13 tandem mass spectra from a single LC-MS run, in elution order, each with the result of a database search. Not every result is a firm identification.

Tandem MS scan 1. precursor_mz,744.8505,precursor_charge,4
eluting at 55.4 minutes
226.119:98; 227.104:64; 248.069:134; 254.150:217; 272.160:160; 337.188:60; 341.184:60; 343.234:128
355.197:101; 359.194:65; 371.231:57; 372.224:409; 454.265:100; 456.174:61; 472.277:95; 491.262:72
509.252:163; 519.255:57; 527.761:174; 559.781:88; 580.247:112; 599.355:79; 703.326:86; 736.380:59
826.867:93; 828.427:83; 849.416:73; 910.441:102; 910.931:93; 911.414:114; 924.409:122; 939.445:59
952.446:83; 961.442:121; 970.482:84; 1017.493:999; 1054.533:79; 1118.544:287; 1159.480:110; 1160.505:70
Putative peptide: SC(cam)C(cam)SKPC(cam)TGFTRPIPATPENDGAVPQK isolated at M+1
P(correct): 0.90
Protein match: PB1 domain-containing protein (NEMVEDRAFT_v1g243127, A7S631)
Position in protein: 116-142
Precursor neutral mass: 2975.373 Da (M+1 peak)
Assigned peaks:
m/z 248.069: b2+
m/z 355.197: y3-NH3+
m/z 372.224: y3+
m/z 454.265: y4-NH3+
m/z 456.174: int PEND
m/z 519.255: y10-NH3++
m/z 527.761: y10++
m/z 599.355: y6+
m/z 826.867: b14++
m/z 828.427: y8+
m/z 910.931: b16++
m/z 939.445: y9-H2O+
m/z 952.446: b17-H2O++
m/z 961.442: b17++
m/z 1054.533: y10+

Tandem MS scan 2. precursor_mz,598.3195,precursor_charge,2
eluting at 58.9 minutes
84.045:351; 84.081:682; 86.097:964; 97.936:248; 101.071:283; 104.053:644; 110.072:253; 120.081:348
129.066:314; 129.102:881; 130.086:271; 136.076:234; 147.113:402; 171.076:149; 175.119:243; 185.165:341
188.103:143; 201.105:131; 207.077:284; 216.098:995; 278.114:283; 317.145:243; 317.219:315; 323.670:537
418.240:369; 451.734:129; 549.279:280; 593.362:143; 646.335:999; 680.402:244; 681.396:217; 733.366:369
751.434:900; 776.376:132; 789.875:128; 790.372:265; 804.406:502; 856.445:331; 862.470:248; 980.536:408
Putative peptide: TNTQASYLGIK
P(correct): 0.99
Protein match: Adenosylhomocysteinase (NEMVEDRAFT_v1g234207, A7RME1)
Position in protein: 412-422
Precursor neutral mass: 1194.624 Da
Termini: one end was not made by the enzyme
Assigned peaks:
m/z 84.045: imm. Q-NH3
m/z 84.081: imm. K-NH3
m/z 86.097: imm. L/I
m/z 101.071: imm. Q
m/z 129.102: y1-H2O+
m/z 130.086: y1-NH3+
m/z 136.076: imm. Y
m/z 147.113: y1+
m/z 188.103: a2+
m/z 216.098: b2+
m/z 317.145: b3+
m/z 317.219: y3+
m/z 593.362: y5+
m/z 680.402: y6+
m/z 751.434: y7+
m/z 862.470: y8-NH3+
m/z 980.536: y9+

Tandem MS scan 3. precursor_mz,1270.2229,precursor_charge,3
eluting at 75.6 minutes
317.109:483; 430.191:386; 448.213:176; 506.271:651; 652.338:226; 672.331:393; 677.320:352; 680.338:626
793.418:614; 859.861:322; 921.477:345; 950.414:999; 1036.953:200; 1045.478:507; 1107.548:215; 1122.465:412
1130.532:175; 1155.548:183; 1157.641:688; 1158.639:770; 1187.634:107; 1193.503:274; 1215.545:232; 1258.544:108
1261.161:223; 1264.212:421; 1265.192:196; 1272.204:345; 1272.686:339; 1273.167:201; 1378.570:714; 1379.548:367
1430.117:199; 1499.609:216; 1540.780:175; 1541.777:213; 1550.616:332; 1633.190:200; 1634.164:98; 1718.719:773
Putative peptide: SNDLLHIQWTGSNSHNNGNPAGDGQAGDSGEGTAGTDR isolated at M+1
P(correct): 0.90
Protein match: Protein DD3-3 (NEMVEDRAFT_v1g237252, A7SGR6)
Position in protein: 489-526
Precursor neutral mass: 3807.647 Da (M+1 peak)
Assigned peaks:
m/z 317.109: b3+
m/z 430.191: b4+
m/z 448.213: y4+
m/z 652.338: a6+
m/z 677.320: y7+
m/z 680.338: b6+
m/z 793.418: b7+
m/z 859.861: y19++
m/z 921.477: b8+
m/z 950.414: y10+
m/z 1036.953: b19-NH3++
m/z 1045.478: b19++
m/z 1107.548: b9+
m/z 1122.465: y12+
m/z 1193.503: y13+
m/z 1215.545: b23++
m/z 1264.212: precursor-NH3+++
m/z 1378.570: y15+
m/z 1499.609: y31-NH3++
m/z 1550.616: y17+
m/z 1633.190: y33++
m/z 1718.719: y19+

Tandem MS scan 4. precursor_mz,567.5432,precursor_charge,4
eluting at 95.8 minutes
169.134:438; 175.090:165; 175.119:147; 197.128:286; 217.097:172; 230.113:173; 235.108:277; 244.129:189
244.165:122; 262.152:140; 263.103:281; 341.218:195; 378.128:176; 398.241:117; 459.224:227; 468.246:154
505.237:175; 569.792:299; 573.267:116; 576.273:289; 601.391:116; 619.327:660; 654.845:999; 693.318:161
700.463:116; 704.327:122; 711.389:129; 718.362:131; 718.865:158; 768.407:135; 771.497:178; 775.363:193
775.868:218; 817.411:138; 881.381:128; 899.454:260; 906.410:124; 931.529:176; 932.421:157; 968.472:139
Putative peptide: N(deam)GVPVFDNLAVNRPC(cam)VNGPPK isolated at M+2
P(correct): 0.90
Protein match: 3-keto-disaccharide hydrolase domain-containing protein (NEMVEDRAFT_v1g246689, A7SQ30)
Position in protein: 486-506
Precursor neutral mass: 2266.144 Da (M+2 peak)
Assigned peaks:
m/z 244.129: a3+
m/z 244.165: y2+
m/z 341.218: y3+
m/z 398.241: y4+
m/z 459.224: int PVFD
m/z 468.246: b5+
m/z 569.792: y10++
m/z 573.267: int PVFDN
m/z 619.327: y11++
m/z 654.845: y12++
m/z 711.389: y13++
m/z 768.407: y14++
m/z 817.411: y15-NH3++
m/z 899.454: y16++

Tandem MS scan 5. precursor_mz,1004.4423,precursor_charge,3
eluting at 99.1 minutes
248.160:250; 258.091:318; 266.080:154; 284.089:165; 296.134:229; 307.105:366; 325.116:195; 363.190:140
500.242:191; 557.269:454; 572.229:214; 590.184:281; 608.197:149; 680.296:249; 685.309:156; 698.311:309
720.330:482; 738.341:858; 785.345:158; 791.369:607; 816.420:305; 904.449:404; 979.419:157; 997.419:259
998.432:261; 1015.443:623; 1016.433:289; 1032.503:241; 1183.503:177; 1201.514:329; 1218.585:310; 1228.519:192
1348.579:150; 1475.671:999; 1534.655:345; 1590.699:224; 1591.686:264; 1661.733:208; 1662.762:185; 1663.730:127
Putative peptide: GHTSDTVSTEWFADPC(cam)WQLAYGHDTK isolated at M+2
P(correct): 0.99
Protein match: Uncharacterized protein (NEMVEDRAFT_v1g239950, A7RQD5)
Position in protein: 258-283
Precursor neutral mass: 3010.305 Da (M+2 peak)
Assigned peaks:
m/z 248.160: y2+
m/z 258.091: int PC(cam)
m/z 296.134: b3+
m/z 363.190: y3+
m/z 500.242: y4+
m/z 557.269: y5+
m/z 572.229: int PC(cam)WQ
m/z 680.296: b7-H2O+
m/z 685.309: int PC(cam)WQL
m/z 698.311: b7+
m/z 720.330: y6+
m/z 738.341: y12++
m/z 785.345: b8+
m/z 791.369: y7+
m/z 904.449: y8+
m/z 997.419: b10-H2O+
m/z 1015.443: b10+
m/z 1032.503: y9+
m/z 1183.503: b11-H2O+
m/z 1201.514: b11+
m/z 1218.585: y10+
m/z 1348.579: b12+
m/z 1475.671: y12+
m/z 1534.655: b14+
m/z 1590.699: y13+
m/z 1661.733: y14+

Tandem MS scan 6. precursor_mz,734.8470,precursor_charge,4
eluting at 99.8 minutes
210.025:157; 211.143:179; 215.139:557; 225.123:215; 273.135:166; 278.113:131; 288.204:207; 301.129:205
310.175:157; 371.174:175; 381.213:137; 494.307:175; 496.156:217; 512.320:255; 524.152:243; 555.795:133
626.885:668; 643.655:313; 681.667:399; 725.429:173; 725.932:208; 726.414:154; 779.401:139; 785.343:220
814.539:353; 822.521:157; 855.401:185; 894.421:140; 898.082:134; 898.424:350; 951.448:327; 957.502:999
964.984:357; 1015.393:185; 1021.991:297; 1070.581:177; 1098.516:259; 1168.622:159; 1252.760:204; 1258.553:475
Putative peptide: ELEGWYNPPKEIQDEAHIASMDAYK isolated at M+2
P(correct): 0.85
Protein match: acetate--CoA ligase (NEMVEDRAFT_v1g184779, A7S2B4)
Position in protein: 10-34
Precursor neutral mass: 2935.359 Da (M+2 peak)
Assigned peaks:
m/z 215.139: a2+
m/z 225.123: b2-H2O+
m/z 310.175: y2+
m/z 381.213: y3+
m/z 681.667: y18+++
m/z 785.343: y7+
m/z 898.082: y23+++
m/z 898.424: y8+
m/z 1021.991: y18++

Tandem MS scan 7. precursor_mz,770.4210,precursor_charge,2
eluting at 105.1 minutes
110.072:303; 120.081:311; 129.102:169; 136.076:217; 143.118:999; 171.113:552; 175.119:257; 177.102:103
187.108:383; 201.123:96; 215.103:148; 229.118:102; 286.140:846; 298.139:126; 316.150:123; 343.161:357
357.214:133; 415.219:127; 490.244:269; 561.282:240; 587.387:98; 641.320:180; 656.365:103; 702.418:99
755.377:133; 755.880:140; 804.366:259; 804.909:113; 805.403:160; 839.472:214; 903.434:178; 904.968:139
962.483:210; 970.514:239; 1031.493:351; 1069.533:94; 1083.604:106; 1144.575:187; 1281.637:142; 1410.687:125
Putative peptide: LNDLLMHDILSVR isolated at M+1
P(correct): 0.99
Protein match: RNA helicase (NEMVEDRAFT_v1g21616, A7S9G4)
Position in protein: 158-170
Precursor neutral mass: 1538.827 Da (M+1 peak)
Assigned peaks:
m/z 110.072: imm. H
m/z 175.119: y1+
m/z 343.161: b3+
m/z 587.387: y5+
m/z 656.365: y11++
m/z 702.418: y6+
m/z 839.472: y7+
m/z 970.514: y8+
m/z 1083.604: y9+

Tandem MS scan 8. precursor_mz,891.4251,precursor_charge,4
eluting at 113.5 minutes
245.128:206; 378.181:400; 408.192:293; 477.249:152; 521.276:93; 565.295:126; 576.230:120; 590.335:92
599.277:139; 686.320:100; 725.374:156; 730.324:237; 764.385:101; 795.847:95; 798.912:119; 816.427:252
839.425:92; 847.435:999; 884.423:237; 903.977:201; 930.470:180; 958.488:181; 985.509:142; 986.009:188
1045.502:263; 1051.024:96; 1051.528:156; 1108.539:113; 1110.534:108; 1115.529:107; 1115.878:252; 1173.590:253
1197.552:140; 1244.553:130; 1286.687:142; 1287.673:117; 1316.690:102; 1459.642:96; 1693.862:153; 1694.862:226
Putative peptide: SQQGERPTPSEFDMYLPFYLKDNPELVC(cam)AK isolated at M+3
P(correct): 0.99
Protein match: SSD domain-containing protein (NEMVEDRAFT_v1g99833, A7S0G1)
Position in protein: 987-1016
Precursor neutral mass: 3561.671 Da (M+3 peak)
Assigned peaks:
m/z 245.128: int PF
m/z 378.181: y3+
m/z 408.192: int MYL
m/z 477.249: y4+
m/z 521.276: int YLPF
m/z 565.295: y14+++
m/z 576.230: int PSEFD
m/z 590.335: y5+
m/z 599.277: b11++
m/z 686.320: b6+
m/z 725.374: y12++
m/z 730.324: b13++
m/z 795.847: b14++
m/z 798.912: y13++
m/z 816.427: y7+
m/z 847.435: y14++
m/z 884.423: b8+
m/z 903.977: y15++
m/z 930.470: y8+
m/z 985.509: y16++
m/z 986.009: y16++ isotope
m/z 1045.502: y9+
m/z 1051.024: y17++
m/z 1051.528: y17++ isotope
m/z 1108.539: y18++
m/z 1115.529: y28+++
m/z 1173.590: y10+
m/z 1197.552: b11+
m/z 1286.687: y11+
m/z 1459.642: b13+
m/z 1693.862: y14+
m/z 1694.862: y14+ isotope

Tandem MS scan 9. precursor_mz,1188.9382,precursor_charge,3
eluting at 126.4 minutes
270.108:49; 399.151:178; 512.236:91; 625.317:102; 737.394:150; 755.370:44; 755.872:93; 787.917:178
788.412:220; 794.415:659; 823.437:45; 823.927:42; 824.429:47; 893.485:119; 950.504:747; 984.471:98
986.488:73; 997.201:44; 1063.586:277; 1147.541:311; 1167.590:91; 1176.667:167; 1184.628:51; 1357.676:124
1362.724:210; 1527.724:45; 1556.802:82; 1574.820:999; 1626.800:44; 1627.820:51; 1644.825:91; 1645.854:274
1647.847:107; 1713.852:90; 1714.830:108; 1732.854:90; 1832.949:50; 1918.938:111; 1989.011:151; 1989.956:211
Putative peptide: VLYSSAPHEYPITSVSWAPDGELLGVGSFNTLR isolated at M+2
P(correct): 0.90
Protein match: Intraflagellar transport protein 80 homolog (NEMVEDRAFT_v1g167102, A7S6M0)
Position in protein: 221-253
Precursor neutral mass: 3563.793 Da (M+2 peak)
Assigned peaks:
m/z 270.108: int PDG
m/z 399.151: int PDGE
m/z 512.236: int PDGEL
m/z 625.317: int PDGELL
m/z 737.394: y6+
m/z 787.917: y15++
m/z 788.412: y15++ isotope
m/z 794.415: y7+
m/z 823.437: y16++
m/z 893.485: y8+
m/z 950.504: y9+
m/z 984.471: b9+
m/z 1063.586: y10+
m/z 1147.541: b10+
m/z 1176.667: y11+
m/z 1357.676: b12+
m/z 1362.724: y13+
m/z 1527.724: b14-H2O+
m/z 1556.802: y15-H2O+
m/z 1574.820: y15+
m/z 1626.800: b15-H2O+
m/z 1627.820: y16-H2O+
m/z 1644.825: b15+
m/z 1645.854: y16+
m/z 1713.852: b16-H2O+
m/z 1918.938: y18+

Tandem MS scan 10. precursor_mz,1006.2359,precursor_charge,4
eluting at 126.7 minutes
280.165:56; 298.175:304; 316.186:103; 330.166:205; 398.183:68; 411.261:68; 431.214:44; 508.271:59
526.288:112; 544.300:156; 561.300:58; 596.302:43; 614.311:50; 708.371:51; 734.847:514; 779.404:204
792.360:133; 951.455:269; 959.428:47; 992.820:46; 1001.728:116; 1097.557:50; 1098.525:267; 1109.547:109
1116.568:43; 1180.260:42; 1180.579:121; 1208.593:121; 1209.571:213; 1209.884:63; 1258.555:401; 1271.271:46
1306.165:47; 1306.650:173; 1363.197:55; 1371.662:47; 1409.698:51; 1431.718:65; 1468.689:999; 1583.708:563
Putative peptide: NPWSMDANLMHISYEAGILENPKTQAPEDIYLMTK isolated at M+1
P(correct): 0.45
Alternatives: NPWSMDANLMHISYEAGILEN(deam)PKTQAPEDIYLMTK, probability 0.10
Deamidation and a 13C precursor both add about 1 Da.
Precursor neutral mass: 4020.914 Da (M+1 peak)
Assigned peaks for the leading candidate:
m/z 398.183: b3+
m/z 959.428: b17++
m/z 1001.728: precursor-NH3++++
m/z 1097.557: y29+++
m/z 1109.547: y9+
m/z 1116.568: y20++
m/z 1180.579: y10+
m/z 1208.593: y32+++
m/z 1306.165: y23++
m/z 1409.698: y12+

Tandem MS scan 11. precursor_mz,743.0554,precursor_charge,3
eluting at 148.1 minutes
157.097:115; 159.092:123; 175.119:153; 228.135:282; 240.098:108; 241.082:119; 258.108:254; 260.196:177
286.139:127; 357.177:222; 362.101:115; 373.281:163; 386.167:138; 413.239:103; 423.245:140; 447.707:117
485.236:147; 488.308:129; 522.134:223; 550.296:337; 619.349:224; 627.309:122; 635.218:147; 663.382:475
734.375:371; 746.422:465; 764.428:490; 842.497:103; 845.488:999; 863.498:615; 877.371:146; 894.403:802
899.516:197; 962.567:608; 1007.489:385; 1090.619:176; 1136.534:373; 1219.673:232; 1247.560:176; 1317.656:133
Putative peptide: (carb)-IGGDVAALVAGSNC(cam)GPVVEALSK
P(correct): 0.35
Precursor neutral mass: 2226.144 Da
Assigned peaks:
m/z 157.097: b1+
m/z 386.167: b4+
m/z 413.239: y8-NH3++
m/z 485.236: b5+
m/z 627.309: b7+
m/z 842.497: y8+
m/z 899.516: y9+
m/z 1317.656: y13+

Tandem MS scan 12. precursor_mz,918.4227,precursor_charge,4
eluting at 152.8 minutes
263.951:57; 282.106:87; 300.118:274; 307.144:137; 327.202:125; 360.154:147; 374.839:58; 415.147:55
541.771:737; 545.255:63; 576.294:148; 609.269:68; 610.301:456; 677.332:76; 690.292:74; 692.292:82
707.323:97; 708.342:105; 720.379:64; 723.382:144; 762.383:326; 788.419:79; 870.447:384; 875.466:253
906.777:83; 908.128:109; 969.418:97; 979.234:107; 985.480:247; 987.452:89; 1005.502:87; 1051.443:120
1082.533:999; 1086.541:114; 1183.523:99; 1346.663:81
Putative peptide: IAMNNYFDVDPSDPEAVKDMFSVPDFIGFVC(cam)K isolated at M+3
P(correct): 0.70
Alternatives: IAMNN(deam)YFDVDPSDPEAVKDMFSVPDFIGFVC(cam)K isolated at M+2, probability 0.10; IAMN(deam)NYFDVDPSDPEAVKDMFSVPDFIGFVC(cam)K isolated at M+2, probability 0.05
Deamidation and a 13C precursor both add about 1 Da.
Protein match: Major vault protein (NEMVEDRAFT_v1g238247, A7RH80)
Position in protein: 620-651
Precursor neutral mass: 3669.662 Da (M+3 peak)
Assigned peaks for the leading candidate:
m/z 282.106: int DPS-H2O
m/z 300.118: int DPS
m/z 307.144: y2+
m/z 360.154: int PDF
m/z 415.147: int DPSD
m/z 541.771: y9++
m/z 610.301: y5+
m/z 677.332: int PDFIGF
m/z 690.292: b6-NH3+
m/z 707.323: b6+
m/z 708.342: y12++
m/z 723.382: y6+
m/z 870.447: y7+
m/z 969.418: b8+
m/z 985.480: y8+
m/z 1051.443: b9-NH3+
m/z 1082.533: y9+
m/z 1183.523: b10+

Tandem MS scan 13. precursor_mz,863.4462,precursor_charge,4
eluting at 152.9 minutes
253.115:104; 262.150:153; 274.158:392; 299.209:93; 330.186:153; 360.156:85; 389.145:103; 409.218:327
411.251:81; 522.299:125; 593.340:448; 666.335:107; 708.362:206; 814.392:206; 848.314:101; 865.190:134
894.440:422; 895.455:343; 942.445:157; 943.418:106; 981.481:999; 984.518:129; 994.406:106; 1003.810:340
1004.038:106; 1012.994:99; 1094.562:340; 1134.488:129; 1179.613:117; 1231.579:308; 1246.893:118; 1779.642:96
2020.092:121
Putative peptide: VVMLDPVLTSALINKNEEMEQLSWDALFSR isolated at M+2
P(correct): 0.65
Alternatives: VVMLDPVLTSALINKN(deam)EEMEQLSWDALFSR isolated at M+1, probability 0.10; VVMLDPVLTSALIN(deam)KNEEMEQLSWDALFSR isolated at M+1, probability 0.10
Deamidation and a 13C precursor both add about 1 Da.
Protein match: Uncharacterized protein (NEMVEDRAFT_v1g181820, A7RTR9)
Position in protein: 468-497
Precursor neutral mass: 3449.756 Da (M+2 peak)
Assigned peaks for the leading candidate:
m/z 262.150: y2+
m/z 330.186: b3+
m/z 360.156: int MLD
m/z 389.145: int MEQ
m/z 409.218: y3+
m/z 522.299: y4+
m/z 593.340: y5+
m/z 708.362: y6+
m/z 894.440: y7+
m/z 981.481: y8+
m/z 1094.562: y9+

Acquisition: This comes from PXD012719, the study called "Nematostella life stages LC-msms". The sample was prepared from Nematostella vectensis. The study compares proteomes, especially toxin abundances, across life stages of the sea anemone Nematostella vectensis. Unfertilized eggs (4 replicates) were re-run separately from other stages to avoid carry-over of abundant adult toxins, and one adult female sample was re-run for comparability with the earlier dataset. The digesting enzyme was trypsin. Fragment spectra were generated by HCD and measured on Q Exactive.